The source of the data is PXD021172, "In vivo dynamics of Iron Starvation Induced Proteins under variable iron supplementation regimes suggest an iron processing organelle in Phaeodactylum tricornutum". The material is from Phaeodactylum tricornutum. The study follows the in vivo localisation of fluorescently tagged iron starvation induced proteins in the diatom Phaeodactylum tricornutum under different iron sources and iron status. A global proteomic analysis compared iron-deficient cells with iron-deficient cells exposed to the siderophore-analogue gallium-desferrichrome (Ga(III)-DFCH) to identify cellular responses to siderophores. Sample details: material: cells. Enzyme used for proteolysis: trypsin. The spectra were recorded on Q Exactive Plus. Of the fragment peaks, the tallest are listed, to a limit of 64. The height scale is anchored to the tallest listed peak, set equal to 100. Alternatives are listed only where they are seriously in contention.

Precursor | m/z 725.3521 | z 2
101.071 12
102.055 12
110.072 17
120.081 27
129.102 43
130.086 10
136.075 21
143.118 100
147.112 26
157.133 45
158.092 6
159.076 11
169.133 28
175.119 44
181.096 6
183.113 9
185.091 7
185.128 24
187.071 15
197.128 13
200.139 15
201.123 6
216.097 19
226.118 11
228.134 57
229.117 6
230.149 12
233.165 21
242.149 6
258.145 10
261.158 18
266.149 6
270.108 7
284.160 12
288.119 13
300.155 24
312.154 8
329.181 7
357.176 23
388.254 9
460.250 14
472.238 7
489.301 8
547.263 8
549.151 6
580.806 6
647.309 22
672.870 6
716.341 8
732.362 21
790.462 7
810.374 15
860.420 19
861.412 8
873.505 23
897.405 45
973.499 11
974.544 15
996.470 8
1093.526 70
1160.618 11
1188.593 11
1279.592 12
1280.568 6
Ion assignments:
102.055 imm(E)
136.075 imm(Y)
143.118 a1
158.092 y1-NH3
159.076 GE-CO internal
169.133 PV-CO internal
175.119 y1
187.071 GE internal
197.128 PV internal
200.139 a2
228.134 b2
266.149 PVS-H2O internal
284.160 PVS internal
329.181 a3
357.176 b3
547.263 y10 2+
647.309 y6
716.341 parent-H2O 2+
810.374 y7
860.420 b8
897.405 y8
996.470 y9
1093.526 y10
1279.592 y12
Hits:
1. [+57.0215]-LGEPVSYGSNVDR, probability 0.85
Precursor mass error: +0.1 ppm; Matched intensity: 51%; Cleavages seen: 9 of 12; Species: Phaeodactylum tricornutum; Measured neutral mass: 1448.690 Da; Residues whose order the peaks leave open: S9-D12